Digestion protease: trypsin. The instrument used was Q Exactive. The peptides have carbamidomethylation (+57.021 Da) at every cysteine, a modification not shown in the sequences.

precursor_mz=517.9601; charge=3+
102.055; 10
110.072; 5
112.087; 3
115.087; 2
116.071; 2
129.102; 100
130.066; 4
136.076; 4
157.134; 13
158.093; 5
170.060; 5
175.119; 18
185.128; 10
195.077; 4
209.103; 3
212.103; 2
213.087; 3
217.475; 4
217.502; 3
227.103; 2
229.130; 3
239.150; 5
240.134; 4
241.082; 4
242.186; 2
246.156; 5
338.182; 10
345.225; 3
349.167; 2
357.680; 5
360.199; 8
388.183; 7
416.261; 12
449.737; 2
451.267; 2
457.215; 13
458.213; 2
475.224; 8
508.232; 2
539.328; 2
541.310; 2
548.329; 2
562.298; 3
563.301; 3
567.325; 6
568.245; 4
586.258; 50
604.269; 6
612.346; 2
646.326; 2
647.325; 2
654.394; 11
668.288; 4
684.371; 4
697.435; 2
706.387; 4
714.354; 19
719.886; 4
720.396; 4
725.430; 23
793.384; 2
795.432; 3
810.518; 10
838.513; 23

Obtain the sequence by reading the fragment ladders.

For the precursor at m/z 517.9601 in charge state 3+, the neutral mass is 1550.858 Da.

y ions in order from the C-terminus, measured from water plus a proton (19.018):
y1 175.119: +156.101 = R
y2 246.156: +71.037 = A
y ion 360.199: +114.043 = a gap consistent with N, or G + G
y ion 457.215: +97.016 = N(-17.03)
y ion 586.258: +129.043 = E
y ion 714.354: +128.096 = K
Last y -> MH+ (whole peptide): 837.51 = an open gap

In the b series, reading runs from the N-terminus and begins at a proton (1.007):
b2 185.128: +184.121 = a gap that may be A + L/I (this step gives no order)
b ion 654.394: +469.266 = an open gap
b ion 725.430: +71.036 = A
b ion 838.513: +113.083 = L/I

That gives (184.121 Da)(469.266 Da)ALKEN[-17.0265](114.043 Da)AR; these steps do not settle the rest. Each L may be isoleucine.

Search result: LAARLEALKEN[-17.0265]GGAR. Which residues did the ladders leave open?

184.121 Da is LA, whose residues add up to 184.121.
469.266 Da is ARLE, whose residues add up to 469.265.
114.043 Da is GG, whose residues add up to 114.043.
Calculated mass 1550.853 Da; observed 1550.858 Da.

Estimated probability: 90%
Peaks accounted for:
102.055,imm. E
112.087,imm. R-NH3
157.134,a2
158.093,y1-NH3
175.119,y1
185.128,b2
229.130,y2-NH3
242.186,internal LK
246.156,y2
349.167,y7-NH3++
357.680,y7++
360.199,y4
449.737,y9++
457.215,y5
539.328,b10-H2O++
548.329,b10++
568.245,y6-H2O
586.258,y6
654.394,b6
684.371,y13++
697.435,a7
714.354,y7
719.886,y14++
725.430,b7
810.518,a8
838.513,b8